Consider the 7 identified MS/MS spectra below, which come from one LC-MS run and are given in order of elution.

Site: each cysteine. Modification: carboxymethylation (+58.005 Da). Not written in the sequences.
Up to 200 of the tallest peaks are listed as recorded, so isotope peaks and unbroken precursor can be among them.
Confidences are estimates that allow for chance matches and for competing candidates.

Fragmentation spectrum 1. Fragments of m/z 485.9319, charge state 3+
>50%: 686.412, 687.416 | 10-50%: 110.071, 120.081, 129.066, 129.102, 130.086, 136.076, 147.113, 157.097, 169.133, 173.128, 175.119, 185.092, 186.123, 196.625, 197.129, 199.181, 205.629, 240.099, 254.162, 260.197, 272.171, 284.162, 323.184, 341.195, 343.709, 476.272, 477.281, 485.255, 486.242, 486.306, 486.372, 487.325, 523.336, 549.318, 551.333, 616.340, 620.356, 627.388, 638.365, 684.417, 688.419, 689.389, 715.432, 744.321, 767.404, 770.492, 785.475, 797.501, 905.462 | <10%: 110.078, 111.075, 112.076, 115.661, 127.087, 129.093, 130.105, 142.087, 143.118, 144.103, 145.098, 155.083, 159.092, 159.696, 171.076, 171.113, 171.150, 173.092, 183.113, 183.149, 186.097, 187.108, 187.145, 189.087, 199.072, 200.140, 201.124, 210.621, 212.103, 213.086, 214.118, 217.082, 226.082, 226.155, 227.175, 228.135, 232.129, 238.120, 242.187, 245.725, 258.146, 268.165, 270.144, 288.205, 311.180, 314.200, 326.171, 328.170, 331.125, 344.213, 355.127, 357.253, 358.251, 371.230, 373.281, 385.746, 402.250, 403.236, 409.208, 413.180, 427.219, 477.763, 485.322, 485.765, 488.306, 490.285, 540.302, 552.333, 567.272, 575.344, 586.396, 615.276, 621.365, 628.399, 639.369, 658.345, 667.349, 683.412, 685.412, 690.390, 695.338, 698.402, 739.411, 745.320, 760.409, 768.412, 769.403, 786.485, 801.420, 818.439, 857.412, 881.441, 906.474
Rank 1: RPSPLSENVSELK [secure, 99%]
PTMs: none
Calculated mass: 1454.7729 Da
Fragment assignments: 129.102 = y1-H2O | 130.086 = y1-NH3 | 130.105 = y1-H2O 13C | 147.113 = y1 | 210.621 = b4-H2O^2 | 242.187 = y2-H2O | 254.162 = b2 | 260.197 = y2 | 323.184 = b3-H2O | 331.125 = internal SEN | 341.195 = b3 | 371.230 = y3-H2O | 427.219 = internal PLSE | 476.272 = y4 | 523.336 = a5 | 551.333 = b5 | 552.333 = b5 13C | 575.344 = y5 | 620.356 = b6-H2O | 638.365 = b6 | 639.369 = b6 13C | 689.389 = y6 | 690.390 = y6 13C | 739.411 = a7 | 767.404 = b7 | 768.412 = b7 13C | 818.439 = y7 | 881.441 = b8 | 905.462 = y8 | 906.474 = y8 13C

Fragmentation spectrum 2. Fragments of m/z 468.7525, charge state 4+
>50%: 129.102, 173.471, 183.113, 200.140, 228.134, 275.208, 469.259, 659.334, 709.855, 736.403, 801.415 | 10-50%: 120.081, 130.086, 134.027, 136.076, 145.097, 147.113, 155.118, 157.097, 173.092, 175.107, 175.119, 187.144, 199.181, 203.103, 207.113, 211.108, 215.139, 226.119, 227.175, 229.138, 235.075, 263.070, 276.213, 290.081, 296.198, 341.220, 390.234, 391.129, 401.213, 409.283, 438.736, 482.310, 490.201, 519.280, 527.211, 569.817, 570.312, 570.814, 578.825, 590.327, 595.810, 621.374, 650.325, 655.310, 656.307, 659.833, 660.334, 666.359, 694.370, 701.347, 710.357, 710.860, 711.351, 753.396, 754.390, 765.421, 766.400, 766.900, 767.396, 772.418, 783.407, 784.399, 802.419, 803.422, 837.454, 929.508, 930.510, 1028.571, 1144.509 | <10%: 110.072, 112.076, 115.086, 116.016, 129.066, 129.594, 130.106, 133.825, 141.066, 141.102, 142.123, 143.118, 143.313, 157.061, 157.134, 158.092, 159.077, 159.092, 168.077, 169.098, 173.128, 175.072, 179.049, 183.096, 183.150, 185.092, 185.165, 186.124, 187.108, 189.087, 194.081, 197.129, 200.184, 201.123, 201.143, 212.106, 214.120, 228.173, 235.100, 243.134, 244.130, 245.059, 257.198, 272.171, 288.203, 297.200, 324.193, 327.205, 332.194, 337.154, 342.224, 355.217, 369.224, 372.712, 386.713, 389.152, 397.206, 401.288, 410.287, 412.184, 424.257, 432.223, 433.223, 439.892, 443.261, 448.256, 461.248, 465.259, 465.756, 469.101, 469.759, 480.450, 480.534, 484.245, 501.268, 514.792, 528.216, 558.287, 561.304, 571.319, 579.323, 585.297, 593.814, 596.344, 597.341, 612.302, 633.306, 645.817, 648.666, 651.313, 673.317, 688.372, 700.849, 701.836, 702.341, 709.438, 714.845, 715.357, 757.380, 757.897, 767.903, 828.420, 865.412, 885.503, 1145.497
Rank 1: LNLLTCQVKPNAEDKK [secure, 99%]
PTMs: only the fixed ones
Calculated mass: 1870.9822 Da
Fragment assignments: 129.102 = y1-H2O | 129.594 = y2-NH3^2 | 130.086 = y1-NH3 | 130.106 = y1-H2O 13C | 147.113 = y1 | 187.108 = y3-NH3^2 | 200.140 = a2 | 201.143 = a2 13C | 211.108 = b2-NH3 | 228.134 = b2 | 229.138 = b2 13C | 257.198 = y2-H2O | 275.208 = y2 | 276.213 = y2 13C | 324.193 = b3-NH3 | 341.220 = b3 | 342.224 = b3 13C | 389.152 = internal CQV | 390.234 = y3 | 391.129 = internal TCQ | 401.213 = y7^2 | 412.184 = internal PNAE | 439.892 = y11^3 | 465.259 = y8^2 | 465.756 = y8^2 13C | 490.201 = internal TCQV | 501.268 = y4-H2O | 514.792 = y9^2 | 519.280 = y4 | 527.211 = internal PNAED | 528.216 = internal PNAED 13C | 569.817 = y10-H2O^2 | 570.312 = y10-NH3^2 | 570.814 = y10-NH3^2 13C | 571.319 = y10-NH3^2 13C2 | 578.825 = y10^2 | 579.323 = y10^2 13C | 590.327 = y5 | 650.325 = y11-H2O^2 | 655.310 = internal PNAEDK | 656.307 = internal PNAEDK 13C | 659.334 = y11^2 | 659.833 = y11^2 13C | 660.334 = y11^2 13C2 | 700.849 = y12-H2O^2 | 701.347 = y12-NH3^2 | 709.855 = y12^2 | 710.357 = y12^2 13C | 710.860 = y12^2 13C2 | 757.380 = y13-H2O^2 | 757.897 = y13-NH3^2 | 766.400 = y13^2 | 766.900 = y13^2 13C | 767.396 = y13^2 13C2 | 767.903 = y13^2 13C3 | 783.407 = y7-H2O | 784.399 = y7-NH3 | 801.415 = y7 | 802.419 = y7 13C | 803.422 = y7 13C2 | 929.508 = y8 | 930.510 = y8 13C | 1028.571 = y9
Apparently also in the isolation window: TTDGYLLR, 2+, precursor 469.75. Ions: 175.119 = y1 | 203.103 = b2 | 288.203 = y2 | 401.288 = y3 | 621.374 = y5 | 736.403 = y6 | 837.454 = y7

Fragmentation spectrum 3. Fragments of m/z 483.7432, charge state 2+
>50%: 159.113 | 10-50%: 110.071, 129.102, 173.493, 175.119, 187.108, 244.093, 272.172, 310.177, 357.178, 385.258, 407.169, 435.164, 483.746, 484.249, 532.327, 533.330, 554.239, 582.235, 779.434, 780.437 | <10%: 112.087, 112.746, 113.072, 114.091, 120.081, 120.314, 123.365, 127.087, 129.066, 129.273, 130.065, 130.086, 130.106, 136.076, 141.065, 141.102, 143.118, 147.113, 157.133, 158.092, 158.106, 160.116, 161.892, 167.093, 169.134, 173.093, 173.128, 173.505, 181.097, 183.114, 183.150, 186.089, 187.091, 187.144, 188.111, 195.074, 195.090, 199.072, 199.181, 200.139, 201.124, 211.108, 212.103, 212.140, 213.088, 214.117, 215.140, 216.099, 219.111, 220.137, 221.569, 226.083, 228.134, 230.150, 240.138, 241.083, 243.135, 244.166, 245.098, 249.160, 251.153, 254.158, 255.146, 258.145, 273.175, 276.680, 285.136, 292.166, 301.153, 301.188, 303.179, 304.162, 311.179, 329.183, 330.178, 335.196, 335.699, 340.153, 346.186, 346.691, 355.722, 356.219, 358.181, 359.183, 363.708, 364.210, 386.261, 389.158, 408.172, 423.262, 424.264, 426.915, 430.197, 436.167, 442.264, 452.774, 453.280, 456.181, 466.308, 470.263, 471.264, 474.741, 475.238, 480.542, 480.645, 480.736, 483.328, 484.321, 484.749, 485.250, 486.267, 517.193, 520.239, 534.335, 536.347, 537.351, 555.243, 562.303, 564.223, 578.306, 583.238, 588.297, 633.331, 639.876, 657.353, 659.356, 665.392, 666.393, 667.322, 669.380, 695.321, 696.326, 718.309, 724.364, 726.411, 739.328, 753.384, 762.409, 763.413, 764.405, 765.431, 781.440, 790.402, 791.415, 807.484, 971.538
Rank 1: (pyro)-QEGHFLPR [secure, 99%]
PTMs: cyclisation to pyroglutamate on the N-terminus
Calculated mass: 965.4719 Da
Fragment assignments: 110.071 = H immonium | 112.087 = R-NH3 immonium | 120.081 = F immonium | 158.092 = y1-NH3 | 175.119 = y1 | 213.088 = a2 | 241.083 = b2 | 255.146 = y2-NH3 | 272.172 = y2 | 273.175 = y2 13C | 335.196 = y5^2 | 335.699 = y5^2 13C | 363.708 = y6^2 | 364.210 = y6^2 13C | 385.258 = y3 | 386.261 = y3 13C | 407.169 = a4 | 408.172 = a4 13C | 435.164 = b4 | 436.167 = b4 13C | 474.741 = p-H2O^2 | 483.746 = p^2 | 484.249 = p^2 13C | 484.749 = p^2 13C2 | 485.250 = p^2 13C3 | 532.327 = y4 | 533.330 = y4 13C | 534.335 = y4 13C2 | 554.239 = a5 | 555.243 = a5 13C | 564.223 = b5-H2O | 582.235 = b5 | 583.238 = b5 13C | 667.322 = a6 | 669.380 = y5 | 695.321 = b6 | 696.326 = b6 13C | 726.411 = y6
Apparently also in the isolation window: SVNELIYK, 2+, precursor 483.27. Ions: 147.113 = y1 | 187.108 = b2 | 301.153 = b3 | 310.177 = y2 | 423.262 = y3 | 430.197 = b4 | 536.347 = y4 | 665.392 = y5 | 779.434 = y6

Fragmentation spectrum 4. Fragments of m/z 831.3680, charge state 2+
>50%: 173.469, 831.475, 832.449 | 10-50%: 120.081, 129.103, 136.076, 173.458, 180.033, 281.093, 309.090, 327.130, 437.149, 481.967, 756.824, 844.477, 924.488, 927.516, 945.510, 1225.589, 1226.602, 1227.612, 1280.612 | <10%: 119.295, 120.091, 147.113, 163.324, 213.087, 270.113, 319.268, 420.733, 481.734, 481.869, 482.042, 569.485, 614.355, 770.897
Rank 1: CFQPPIHQSLATTC [probable, 90%]
PTMs: only the fixed ones
Calculated mass: 1660.7225 Da
Fragment assignments: 120.081 = F immonium | 180.033 = y1 | 281.093 = a2 | 309.090 = b2 | 437.149 = b3 | 1225.589 = y11 | 1226.602 = y11 13C | 1227.612 = y11 13C2 | 1280.612 = b11

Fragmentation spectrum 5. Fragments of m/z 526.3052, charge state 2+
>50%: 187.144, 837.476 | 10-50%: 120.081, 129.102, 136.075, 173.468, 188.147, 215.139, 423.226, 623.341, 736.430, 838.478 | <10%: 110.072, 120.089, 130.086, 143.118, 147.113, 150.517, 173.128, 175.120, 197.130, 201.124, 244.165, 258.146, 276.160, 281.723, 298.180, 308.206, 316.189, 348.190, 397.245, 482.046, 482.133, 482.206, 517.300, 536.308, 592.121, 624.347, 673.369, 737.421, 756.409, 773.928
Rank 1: TLTLSLFEK [secure, 99%]
PTMs: none
Calculated mass: 1050.5961 Da
Fragment assignments: 120.081 = F immonium | 129.102 = y1-H2O | 130.086 = y1-NH3 | 147.113 = y1 | 173.128 = internal LS-CO | 187.144 = a2 | 188.147 = a2 13C | 197.130 = b2-H2O | 201.124 = internal LS | 215.139 = b2 | 258.146 = y2-H2O | 276.160 = y2 | 298.180 = b3-H2O | 316.189 = b3 | 348.190 = internal SLF | 423.226 = y3 | 517.300 = p-H2O^2 | 536.308 = y4 | 623.341 = y5 | 624.347 = y5 13C | 736.430 = y6 | 837.476 = y7 | 838.478 = y7 13C

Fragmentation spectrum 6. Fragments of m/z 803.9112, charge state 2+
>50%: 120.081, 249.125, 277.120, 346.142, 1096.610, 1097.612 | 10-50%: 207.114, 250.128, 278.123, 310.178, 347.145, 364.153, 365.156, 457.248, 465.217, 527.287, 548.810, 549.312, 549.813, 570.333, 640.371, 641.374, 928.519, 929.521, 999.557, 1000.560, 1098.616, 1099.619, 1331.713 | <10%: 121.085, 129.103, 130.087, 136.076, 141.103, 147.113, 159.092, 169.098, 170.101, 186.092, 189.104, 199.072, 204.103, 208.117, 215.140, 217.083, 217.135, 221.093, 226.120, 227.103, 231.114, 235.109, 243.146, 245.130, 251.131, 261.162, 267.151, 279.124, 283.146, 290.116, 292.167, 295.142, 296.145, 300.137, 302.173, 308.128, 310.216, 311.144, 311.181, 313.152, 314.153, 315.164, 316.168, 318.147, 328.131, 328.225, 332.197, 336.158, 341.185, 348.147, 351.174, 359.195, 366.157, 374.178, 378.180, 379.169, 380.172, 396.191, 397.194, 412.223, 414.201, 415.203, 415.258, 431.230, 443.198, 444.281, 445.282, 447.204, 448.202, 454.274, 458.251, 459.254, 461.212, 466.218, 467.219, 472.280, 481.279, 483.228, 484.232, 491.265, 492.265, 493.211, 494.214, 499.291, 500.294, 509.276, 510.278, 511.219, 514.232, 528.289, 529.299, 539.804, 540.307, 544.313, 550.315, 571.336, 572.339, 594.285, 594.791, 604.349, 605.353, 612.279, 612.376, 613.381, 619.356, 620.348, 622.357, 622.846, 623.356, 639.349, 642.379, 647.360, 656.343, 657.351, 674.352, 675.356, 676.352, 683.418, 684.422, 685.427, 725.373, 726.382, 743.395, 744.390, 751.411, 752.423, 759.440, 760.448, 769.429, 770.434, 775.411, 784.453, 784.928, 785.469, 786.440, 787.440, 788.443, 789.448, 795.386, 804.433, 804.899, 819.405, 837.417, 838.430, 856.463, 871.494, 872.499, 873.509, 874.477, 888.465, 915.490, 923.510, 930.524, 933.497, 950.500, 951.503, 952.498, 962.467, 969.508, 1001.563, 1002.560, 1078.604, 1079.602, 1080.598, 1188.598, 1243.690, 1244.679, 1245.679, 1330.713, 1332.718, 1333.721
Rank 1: FESFPAGSTLIFYK [secure, 99%]
PTMs: none
Calculated mass: 1605.8079 Da
Fragment assignments: 120.081 = F immonium | 121.085 = F immonium 13C | 129.103 = y1-H2O | 130.087 = y1-NH3 | 136.076 = Y immonium | 141.103 = internal PA-CO | 147.113 = y1 | 169.098 = internal PA | 170.101 = internal PA 13C | 199.072 = internal ES-H2O | 207.114 = internal SF-CO | 208.117 = internal SF-CO 13C | 215.140 = internal TL | 217.083 = internal ES | 217.135 = internal FP-CO | 226.120 = internal PAG | 235.109 = internal SF | 245.130 = internal FP | 249.125 = a2 | 250.128 = a2 13C | 251.131 = a2 13C2 | 261.162 = internal IF | 277.120 = b2 | 278.123 = b2 13C | 279.124 = b2 13C2 | 292.167 = y2-H2O | 302.173 = internal STL | 310.178 = y2 | 310.216 = internal TLI-H2O | 311.181 = y2 13C | 313.152 = internal PAGS | 314.153 = internal PAGS 13C | 316.168 = internal FPA | 328.225 = internal TLI | 336.158 = a3 | 346.142 = b3-H2O | 347.145 = b3-H2O 13C | 348.147 = b3-H2O 13C2 | 359.195 = internal GSTL | 364.153 = b3 | 365.156 = b3 13C | 366.157 = b3 13C2 | 414.201 = internal PAGST | 415.203 = internal PAGST 13C | 415.258 = internal STLI | 457.248 = y3 | 458.251 = y3 13C | 459.254 = y3 13C2 | 483.228 = a4 | 484.232 = a4 13C | 493.211 = b4-H2O | 511.219 = b4 | 527.287 = internal PAGSTL | 528.289 = internal PAGSTL 13C | 539.804 = y10-H2O^2 | 548.810 = y10^2 | 570.333 = y4 | 571.336 = y4 13C | 572.339 = y4 13C2 | 683.418 = y5 | 871.494 = y7 | 928.519 = y8 | 999.557 = y9 | 1078.604 = y10-H2O | 1096.610 = y10 | 1243.690 = y11 | 1330.713 = y12

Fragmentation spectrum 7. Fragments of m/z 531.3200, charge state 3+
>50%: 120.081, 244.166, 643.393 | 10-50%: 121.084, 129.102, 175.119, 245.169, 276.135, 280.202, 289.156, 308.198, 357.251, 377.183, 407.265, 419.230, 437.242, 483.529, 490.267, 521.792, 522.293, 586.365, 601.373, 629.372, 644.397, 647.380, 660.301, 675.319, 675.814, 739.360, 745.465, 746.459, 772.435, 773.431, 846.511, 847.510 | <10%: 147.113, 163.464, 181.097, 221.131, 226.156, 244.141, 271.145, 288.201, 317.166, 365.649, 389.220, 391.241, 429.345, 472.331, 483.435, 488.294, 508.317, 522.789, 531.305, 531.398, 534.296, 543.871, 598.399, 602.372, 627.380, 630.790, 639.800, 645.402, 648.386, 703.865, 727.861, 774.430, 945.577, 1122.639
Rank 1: EPLPPIVTFQLIPK [secure, 99%]
PTMs: none
Calculated mass: 1590.9385 Da
Fragment assignments: 120.081 = F immonium | 121.084 = F immonium 13C | 129.102 = y1-H2O | 147.113 = y1 | 226.156 = y2-H2O | 244.166 = y2 | 245.169 = y2 13C | 308.198 = internal PLP | 357.251 = y3 | 377.183 = internal TFQ | 389.220 = internal FQL | 407.265 = internal PPIV | 419.230 = b4-H2O | 437.242 = b4 | 490.267 = internal TFQL | 508.317 = internal PPIVT | 534.296 = b5 | 598.399 = y5 | 629.372 = b6-H2O | 647.380 = b6 | 648.386 = b6 13C | 745.465 = y6 | 746.459 = b7 | 846.511 = y7 | 847.510 = y7 13C | 945.577 = y8 | 1122.639 = b10

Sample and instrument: The specimen is from Homo sapiens. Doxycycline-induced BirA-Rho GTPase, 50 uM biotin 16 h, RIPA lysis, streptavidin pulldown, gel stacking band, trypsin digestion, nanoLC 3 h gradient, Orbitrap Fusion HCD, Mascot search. Sample conditions: material: immortalized podocytes, streptavidin pulldown; treatment: BioID bait Rac1; genotype: nucleotide-free mutant. For digestion, trypsin was used. These spectra were measured on Orbitrap Fusion.